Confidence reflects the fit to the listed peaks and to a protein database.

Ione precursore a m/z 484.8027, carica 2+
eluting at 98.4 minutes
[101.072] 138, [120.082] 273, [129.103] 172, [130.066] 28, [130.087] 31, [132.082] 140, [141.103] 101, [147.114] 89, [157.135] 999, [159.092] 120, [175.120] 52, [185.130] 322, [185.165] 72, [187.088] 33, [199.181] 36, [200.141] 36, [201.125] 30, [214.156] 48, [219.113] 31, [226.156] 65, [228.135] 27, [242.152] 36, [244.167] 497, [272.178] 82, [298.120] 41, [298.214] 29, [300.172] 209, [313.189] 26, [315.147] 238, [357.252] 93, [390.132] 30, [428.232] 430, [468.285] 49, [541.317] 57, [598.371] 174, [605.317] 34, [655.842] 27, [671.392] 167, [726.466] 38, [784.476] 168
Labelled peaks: 147.114 y1+ +K, 244.167 y2+ +P, 357.252 y3+ +I, 671.392 y5+ +WQ, 784.476 y6+ +L, 185.130 b2+ +AI, 298.214 b3+ +L, 129.103 y1-H2O+, 130.087 y1-NH3+, 226.156 y2-H2O+, 468.285 y4-NH3+, 157.135 a2+, 214.156 internal QI-CO, 242.152 internal QI, 272.178 internal LW-CO, 300.172 internal LW, 315.147 internal WQ, 428.232 internal LWQ, 541.317 internal ILWQ, 101.072 Q immonium, 159.092 W immonium
Suggested sequence: AILWQIPK (99%)
PTMs: none | Elemental formula: C48H77N11O10 | Monoisotopic mass: 967.5855 Da | Precursor error: +5.5 ppm | Share of listed intensity explained: 77% | Cleavages seen: 5 of 7 | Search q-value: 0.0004 | Protein: Delta(7)-sterol 5(6)-desaturase ERG3 (ERG3, Q59VG6) | Protein positions: 206-213 | Taxon: Candida albicans | Order taken from the database: A1-I2, W4-Q5

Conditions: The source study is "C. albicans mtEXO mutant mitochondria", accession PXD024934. Source species: Candida albicans. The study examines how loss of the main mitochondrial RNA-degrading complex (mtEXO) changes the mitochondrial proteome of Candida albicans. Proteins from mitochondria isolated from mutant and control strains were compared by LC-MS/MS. Conditions of this sample: material: isolated mitochondria; extract: FASP trypsin digest. Protease used: trypsin. Spectra were acquired by HCD fragmentation; the instrument was LTQ Orbitrap Elite.